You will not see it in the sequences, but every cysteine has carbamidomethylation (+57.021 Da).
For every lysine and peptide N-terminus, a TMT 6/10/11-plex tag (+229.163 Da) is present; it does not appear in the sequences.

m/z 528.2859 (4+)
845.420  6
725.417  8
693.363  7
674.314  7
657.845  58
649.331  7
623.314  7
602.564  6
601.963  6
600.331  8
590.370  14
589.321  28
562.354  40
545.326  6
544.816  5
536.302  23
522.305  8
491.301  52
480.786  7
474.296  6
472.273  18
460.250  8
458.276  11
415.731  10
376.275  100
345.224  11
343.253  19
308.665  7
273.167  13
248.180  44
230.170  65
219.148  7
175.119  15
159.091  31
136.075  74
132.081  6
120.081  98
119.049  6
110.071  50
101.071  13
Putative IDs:
1. DRDITLQQDAYWK (prob. 0.99)
Mods: only the fixed ones; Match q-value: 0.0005; Protein match: Microtubule-associated protein 1A (Map1a, Q9QYR6); Neutral mass: 2109.114 Da
Fragment ions:
m/z 376.275: y1+
m/z 136.075: imm(Y)
m/z 230.170: tag ion
m/z 657.845: b9++
m/z 562.354: y2+
m/z 159.091: imm(W)
m/z 589.321: y12+++
m/z 536.302: b7++
m/z 472.273: b6++
m/z 101.071: imm(Q)
m/z 273.167: y2-NH3++
m/z 415.731: b5++
m/z 725.417: y3+
m/z 600.331: b8++
m/z 308.665: b3++
m/z 693.363: b10++
m/z 649.331: b9-NH3++
m/z 545.326: y2-NH3+

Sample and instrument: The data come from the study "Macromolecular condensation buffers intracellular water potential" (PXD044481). Derived from Mus musculus. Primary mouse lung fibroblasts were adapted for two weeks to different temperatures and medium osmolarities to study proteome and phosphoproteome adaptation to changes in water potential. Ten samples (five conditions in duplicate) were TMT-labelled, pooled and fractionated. Experimental condition: material: primary lung fibroblasts; tmt channels: control, hypoosmotic, hyperosmotic, low temperature, high temperature (duplicates) mixed in one run. The protease used was trypsin. MS2 spectra: HCD, acquired on Q Exactive.